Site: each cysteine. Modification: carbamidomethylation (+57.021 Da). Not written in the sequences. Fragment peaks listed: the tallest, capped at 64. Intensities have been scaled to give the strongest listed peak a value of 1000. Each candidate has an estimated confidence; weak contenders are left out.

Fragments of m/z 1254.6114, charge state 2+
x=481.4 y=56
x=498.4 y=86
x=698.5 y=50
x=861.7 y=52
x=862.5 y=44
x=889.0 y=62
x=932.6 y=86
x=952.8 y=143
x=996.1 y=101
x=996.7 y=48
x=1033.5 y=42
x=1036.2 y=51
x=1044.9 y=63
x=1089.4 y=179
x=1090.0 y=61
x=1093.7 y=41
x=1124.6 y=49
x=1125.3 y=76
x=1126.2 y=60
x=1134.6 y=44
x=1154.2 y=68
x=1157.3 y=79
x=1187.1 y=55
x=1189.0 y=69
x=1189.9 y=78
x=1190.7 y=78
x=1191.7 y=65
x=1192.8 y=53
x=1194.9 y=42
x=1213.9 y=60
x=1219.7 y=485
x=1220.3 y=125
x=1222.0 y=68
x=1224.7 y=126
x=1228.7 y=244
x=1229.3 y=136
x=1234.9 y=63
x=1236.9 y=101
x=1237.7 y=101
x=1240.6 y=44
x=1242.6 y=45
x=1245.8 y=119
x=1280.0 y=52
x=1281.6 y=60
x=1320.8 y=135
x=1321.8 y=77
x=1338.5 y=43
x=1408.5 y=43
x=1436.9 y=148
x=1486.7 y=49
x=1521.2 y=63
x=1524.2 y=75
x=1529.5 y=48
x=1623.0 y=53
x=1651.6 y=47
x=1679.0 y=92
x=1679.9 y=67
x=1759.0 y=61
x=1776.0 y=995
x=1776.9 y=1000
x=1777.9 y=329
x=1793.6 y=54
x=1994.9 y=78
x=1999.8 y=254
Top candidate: EMAWSKPGWDECVAYTVPLIR
P(correct): 0.99
Competing matches: none
Elemental formula: C114H170N28O32S2
Calculated monoisotopic mass: 2507.1977 Da
Precursor mass error: +4.2 ppm
Share of listed intensity explained: 45%
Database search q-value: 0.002
Residues whose order the peaks leave open: E1-M2, G8-D10, E11-V13, T16-V17, P18-R21
Marked peaks: 481.4 -> y4-NH3, 498.4 -> y4, 698.5 -> y6, 861.7 -> y7, 932.6 -> y8, 952.8 -> y16 2+, 996.1 -> y17 2+, 1089.4 -> y18 2+, 1124.6 -> y19 2+, 1245.8 -> p-H2O 2+, 1320.8 -> y11, 1321.8 -> y11 13C, 1679.0 -> y14, 1679.9 -> y14 13C, 1759.0 -> y15-NH3, 1776.0 -> y15, 1776.9 -> y15 13C

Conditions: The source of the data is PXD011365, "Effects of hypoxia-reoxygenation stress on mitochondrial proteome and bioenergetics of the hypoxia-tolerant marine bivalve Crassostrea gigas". Sample species: Magallana gigas. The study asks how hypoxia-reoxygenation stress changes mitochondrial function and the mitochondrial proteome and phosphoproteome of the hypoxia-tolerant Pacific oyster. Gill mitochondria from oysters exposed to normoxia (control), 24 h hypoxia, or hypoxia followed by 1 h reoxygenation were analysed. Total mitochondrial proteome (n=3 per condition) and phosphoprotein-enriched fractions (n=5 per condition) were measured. Sample details: material: gill mitochondria; extract: phosphoprotein-enriched mitochondrial proteins. Protease: trypsin. Expect fragment mass errors of up to 0.5 m/z.